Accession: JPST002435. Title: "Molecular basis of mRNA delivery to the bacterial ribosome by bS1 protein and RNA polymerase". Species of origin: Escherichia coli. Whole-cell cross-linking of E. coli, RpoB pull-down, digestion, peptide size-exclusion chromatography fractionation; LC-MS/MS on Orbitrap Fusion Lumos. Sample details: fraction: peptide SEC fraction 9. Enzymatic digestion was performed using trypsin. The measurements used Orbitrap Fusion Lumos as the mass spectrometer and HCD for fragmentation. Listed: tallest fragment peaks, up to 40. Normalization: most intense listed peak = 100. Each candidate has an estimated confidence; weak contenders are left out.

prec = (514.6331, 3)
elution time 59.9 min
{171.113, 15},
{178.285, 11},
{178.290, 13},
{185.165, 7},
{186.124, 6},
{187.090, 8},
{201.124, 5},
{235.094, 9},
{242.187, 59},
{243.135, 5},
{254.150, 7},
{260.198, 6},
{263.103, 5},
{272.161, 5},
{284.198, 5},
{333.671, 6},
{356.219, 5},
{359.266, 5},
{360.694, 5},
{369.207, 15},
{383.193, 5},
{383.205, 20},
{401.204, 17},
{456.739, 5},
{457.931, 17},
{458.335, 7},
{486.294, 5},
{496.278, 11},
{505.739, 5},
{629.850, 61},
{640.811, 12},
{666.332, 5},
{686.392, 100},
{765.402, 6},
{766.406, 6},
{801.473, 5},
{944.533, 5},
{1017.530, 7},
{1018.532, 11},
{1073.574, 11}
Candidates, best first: not identified
Measured neutral mass: 1540.877 Da